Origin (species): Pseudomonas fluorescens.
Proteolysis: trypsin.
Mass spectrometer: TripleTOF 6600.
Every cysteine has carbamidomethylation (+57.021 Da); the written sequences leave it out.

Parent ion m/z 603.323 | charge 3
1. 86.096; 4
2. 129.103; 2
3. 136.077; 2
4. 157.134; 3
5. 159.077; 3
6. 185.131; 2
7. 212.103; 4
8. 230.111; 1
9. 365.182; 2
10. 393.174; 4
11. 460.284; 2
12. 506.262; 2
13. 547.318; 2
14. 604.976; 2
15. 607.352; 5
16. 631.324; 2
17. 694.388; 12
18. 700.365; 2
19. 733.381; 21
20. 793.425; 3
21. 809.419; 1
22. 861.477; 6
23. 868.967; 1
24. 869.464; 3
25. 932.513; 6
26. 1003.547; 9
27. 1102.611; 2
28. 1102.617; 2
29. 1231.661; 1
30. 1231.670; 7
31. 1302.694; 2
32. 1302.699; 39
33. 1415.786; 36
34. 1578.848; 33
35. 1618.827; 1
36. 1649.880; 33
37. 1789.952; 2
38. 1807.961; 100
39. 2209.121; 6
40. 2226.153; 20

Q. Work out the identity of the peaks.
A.
547.318,y5
733.381,y7 +GE
861.477,y8 +K
932.513,y9 +A
1003.547,y10 +A
1102.617,y11 +V
1231.661,y12 +E
1302.699,y13 +A
1415.786,y14 +I
1578.848,y15 +Y
1649.880,y16 +A
868.967,y17++ +S
159.077,b2 +AS
230.111,b3 +A
393.174,b4 +Y
506.262,b5 +I
631.324,b13++
212.103,b3-H2O
365.182,a4
1807.961,p
86.096,L/I immonium
136.077,Y immonium
869.464,y17++ M+1

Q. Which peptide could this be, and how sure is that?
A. ASAYIAEVAAKGETIASR (90%); else SAAYIAEVAAKGETIASR (10%)
The evidence is split between these peptides.

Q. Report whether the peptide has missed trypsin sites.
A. The chain stayed uncut after K11, which makes 1.